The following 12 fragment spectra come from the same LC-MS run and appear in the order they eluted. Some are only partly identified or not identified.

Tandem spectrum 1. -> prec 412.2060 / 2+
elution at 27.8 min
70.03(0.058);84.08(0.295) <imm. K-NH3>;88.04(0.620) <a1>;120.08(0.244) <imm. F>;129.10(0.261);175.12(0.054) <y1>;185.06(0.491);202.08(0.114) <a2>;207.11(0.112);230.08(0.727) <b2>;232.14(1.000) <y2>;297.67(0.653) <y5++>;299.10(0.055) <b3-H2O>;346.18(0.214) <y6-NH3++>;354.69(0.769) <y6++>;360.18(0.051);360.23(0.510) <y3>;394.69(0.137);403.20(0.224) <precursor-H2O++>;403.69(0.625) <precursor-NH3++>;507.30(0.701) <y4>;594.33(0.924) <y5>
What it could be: {"DNSFKGR": 0.99}
Mods: none
Mass error: -1.2 ppm
Taxon: Pseudomonas putida
Measured neutral mass: 822.397 Da
Order taken from the database: none

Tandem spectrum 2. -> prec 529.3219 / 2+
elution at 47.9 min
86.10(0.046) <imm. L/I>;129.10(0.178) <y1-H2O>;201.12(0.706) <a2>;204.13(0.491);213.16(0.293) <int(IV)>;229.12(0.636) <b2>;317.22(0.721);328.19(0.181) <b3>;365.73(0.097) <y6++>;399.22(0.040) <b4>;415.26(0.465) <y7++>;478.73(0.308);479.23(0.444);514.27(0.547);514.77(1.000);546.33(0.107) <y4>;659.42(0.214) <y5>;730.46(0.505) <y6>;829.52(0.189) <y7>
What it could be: {"DIVALKDRK": 0.99}
Mods: none
Mass error: +0.1 ppm
Taxon: Pseudomonas putida
Measured neutral mass: 1056.629 Da
Order taken from the database: D1-I2, K6-K9

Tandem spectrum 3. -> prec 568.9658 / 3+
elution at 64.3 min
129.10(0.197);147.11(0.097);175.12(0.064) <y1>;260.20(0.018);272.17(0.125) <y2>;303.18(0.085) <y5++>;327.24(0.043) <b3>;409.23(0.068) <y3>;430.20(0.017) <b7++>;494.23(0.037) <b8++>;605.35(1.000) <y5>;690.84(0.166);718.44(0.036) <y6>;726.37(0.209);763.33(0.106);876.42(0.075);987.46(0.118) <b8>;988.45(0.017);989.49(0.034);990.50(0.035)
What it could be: {"KVVEEC[+57.0215]NQLPVHPR": 0.50, "KVVEEC[+57.0215]NQIPVHPR": 0.50}
The sequence fits with Ile and with Leu.
Measured neutral mass: 1703.876 Da

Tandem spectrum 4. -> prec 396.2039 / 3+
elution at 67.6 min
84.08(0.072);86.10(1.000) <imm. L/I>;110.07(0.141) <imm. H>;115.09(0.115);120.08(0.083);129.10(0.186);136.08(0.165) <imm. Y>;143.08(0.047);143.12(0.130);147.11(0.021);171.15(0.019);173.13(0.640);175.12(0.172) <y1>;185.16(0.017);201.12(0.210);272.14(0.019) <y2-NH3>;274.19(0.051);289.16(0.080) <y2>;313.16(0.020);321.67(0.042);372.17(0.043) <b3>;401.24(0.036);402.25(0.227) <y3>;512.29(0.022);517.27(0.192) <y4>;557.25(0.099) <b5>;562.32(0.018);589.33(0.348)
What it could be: {"AYHANIDINR": 0.99}
Mods: none
Mass error: +0.7 ppm
Taxon: Pseudomonas putida
Measured neutral mass: 1185.590 Da
Order taken from the database: A1-H3, A4-N5

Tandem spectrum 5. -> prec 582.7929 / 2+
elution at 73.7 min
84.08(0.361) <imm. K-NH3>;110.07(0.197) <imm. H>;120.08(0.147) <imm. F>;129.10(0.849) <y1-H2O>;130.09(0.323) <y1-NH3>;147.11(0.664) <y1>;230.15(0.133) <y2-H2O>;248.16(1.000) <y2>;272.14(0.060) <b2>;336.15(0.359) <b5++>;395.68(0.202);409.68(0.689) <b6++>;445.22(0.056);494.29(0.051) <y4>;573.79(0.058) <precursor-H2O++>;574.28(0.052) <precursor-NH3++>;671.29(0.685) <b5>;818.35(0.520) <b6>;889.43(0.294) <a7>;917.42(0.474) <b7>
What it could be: {"RDHFDFVTK": 0.99}
Mods: none
Mass error: -1.0 ppm
Taxon: Pseudomonas putida
Measured neutral mass: 1163.571 Da
Order taken from the database: R1-D2, H3-D5

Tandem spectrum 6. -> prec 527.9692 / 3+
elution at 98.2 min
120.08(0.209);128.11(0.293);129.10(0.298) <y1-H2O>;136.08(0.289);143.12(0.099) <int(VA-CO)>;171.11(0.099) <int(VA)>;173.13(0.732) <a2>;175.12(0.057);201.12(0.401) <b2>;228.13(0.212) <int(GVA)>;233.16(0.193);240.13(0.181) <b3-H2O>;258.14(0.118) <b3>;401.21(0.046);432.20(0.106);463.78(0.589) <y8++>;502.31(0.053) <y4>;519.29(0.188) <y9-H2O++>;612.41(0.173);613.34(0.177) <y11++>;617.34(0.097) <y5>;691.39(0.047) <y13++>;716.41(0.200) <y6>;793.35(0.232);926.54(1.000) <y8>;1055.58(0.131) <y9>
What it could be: {"VTGVAVEPIVDAQRK": 0.99}
Mods: none
Mass error: -1.8 ppm
Taxon: Pseudomonas putida
Measured neutral mass: 1580.886 Da
Order taken from the database: V1-T2, A5-V6, P8-I9, A12-K15

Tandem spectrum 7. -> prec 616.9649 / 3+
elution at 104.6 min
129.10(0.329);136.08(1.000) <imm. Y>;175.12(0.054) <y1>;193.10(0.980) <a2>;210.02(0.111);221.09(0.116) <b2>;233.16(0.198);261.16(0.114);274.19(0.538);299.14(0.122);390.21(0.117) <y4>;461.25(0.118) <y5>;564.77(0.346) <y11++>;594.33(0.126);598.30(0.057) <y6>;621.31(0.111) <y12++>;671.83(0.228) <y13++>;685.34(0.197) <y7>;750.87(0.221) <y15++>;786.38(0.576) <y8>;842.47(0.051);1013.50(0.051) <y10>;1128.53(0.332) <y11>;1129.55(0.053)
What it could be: {"GYQSATIDNITSHAGTGR": 0.99}
Mods: none
Mass error: -1.8 ppm
Taxon: Pseudomonas putida
Measured neutral mass: 1847.873 Da
Order taken from the database: G1-Y2, S4-A5, N9-I10, G15-G17

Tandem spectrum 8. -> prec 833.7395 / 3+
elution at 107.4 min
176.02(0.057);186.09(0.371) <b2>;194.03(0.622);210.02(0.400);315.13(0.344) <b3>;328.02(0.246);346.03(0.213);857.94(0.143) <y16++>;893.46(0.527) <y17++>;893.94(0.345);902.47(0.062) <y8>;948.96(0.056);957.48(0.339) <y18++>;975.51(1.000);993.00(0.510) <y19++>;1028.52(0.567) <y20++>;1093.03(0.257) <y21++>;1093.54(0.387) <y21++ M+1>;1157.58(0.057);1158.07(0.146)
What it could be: {"NAEEAAQAAQAADEKVDTGQQVVR": 0.90}
Mods: none
Mass error: -1.2 ppm
Taxon: Pseudomonas putida
Measured neutral mass: 2498.197 Da
Order taken from the database: N1-A2, A9-V16, D17-R24

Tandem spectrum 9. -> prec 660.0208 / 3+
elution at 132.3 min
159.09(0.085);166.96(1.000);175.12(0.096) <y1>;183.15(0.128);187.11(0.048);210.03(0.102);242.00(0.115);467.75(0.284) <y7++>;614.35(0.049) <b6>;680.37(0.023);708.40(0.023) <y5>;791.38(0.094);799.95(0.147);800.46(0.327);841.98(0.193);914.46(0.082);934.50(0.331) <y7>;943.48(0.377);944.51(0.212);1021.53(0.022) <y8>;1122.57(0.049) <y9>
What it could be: {"ASKVDLLETSPEELYKR": 0.90}
Mods: none
Mass error: -0.7 ppm
Taxon: Pseudomonas putida
Measured neutral mass: 1977.041 Da
Order taken from the database: A1-L6, L7-E8, P11-E12, E13-K16

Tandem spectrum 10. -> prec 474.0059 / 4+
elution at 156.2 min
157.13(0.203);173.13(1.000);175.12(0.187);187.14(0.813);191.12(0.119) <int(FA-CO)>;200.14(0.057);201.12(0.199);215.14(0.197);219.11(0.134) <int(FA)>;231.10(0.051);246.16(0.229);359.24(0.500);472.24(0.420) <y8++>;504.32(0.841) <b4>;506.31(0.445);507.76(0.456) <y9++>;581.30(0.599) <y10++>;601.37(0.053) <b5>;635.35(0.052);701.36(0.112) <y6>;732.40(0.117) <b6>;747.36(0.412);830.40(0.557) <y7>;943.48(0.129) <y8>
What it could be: {"KVYIPMFAIEEDRGPK": 0.90}
Mods: none
Mass error: +4.2 ppm
Taxon: Pseudomonas putida
Measured neutral mass: 1891.994 Da
Order taken from the database: K1-I4, E11-K16

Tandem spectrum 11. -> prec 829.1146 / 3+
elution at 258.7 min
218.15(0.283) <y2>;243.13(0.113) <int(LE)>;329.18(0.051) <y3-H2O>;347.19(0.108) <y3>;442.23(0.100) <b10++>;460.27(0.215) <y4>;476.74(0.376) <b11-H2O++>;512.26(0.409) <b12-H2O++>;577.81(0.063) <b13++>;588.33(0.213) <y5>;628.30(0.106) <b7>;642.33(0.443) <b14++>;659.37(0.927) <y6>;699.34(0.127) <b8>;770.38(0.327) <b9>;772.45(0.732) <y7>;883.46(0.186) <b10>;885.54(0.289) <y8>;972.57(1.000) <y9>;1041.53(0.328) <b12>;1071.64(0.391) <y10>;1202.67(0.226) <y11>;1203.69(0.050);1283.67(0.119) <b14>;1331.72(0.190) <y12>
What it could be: {"AGNKGAEAALSALEMVSLLAQLEAK": 0.99}
Mods: none
Mass error: -1.5 ppm
Taxon: Pseudomonas putida
Measured neutral mass: 2484.322 Da
Order taken from the database: A1-E7, S11-A12, A24-K25

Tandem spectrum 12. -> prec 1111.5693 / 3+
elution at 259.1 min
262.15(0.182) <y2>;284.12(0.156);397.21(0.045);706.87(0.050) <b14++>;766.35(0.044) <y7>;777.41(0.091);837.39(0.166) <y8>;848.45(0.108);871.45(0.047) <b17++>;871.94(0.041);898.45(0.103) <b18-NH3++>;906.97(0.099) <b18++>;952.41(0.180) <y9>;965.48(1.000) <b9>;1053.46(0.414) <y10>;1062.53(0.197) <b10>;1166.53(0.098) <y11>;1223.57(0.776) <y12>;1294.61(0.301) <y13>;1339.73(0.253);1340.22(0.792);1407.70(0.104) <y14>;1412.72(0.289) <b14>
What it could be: {"[-17.0265]-QLGGQLRDNPPPGVSLEAILAGLTDAFNGADSR": 0.90}
Mods: cyclisation to pyroglutamate on the N-terminus
Mass error: +1.9 ppm
Taxon: Pseudomonas putida
Measured neutral mass: 3331.686 Da
Order taken from the database: Q1-N9, P11-V14, S15-E17, F27-D31, S32-R33

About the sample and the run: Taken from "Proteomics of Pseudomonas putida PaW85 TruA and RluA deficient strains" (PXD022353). The origin of the sample is Pseudomonas putida KT2440. Recorded for this sample: strain: PaW85 (KT2440 isogenic); material: whole cells; genotype: wild type; medium: M9 glucose + casamino acids; time: mid-log phase. Protein digestion was performed with trypsin. The instrument used was LTQ Orbitrap XL.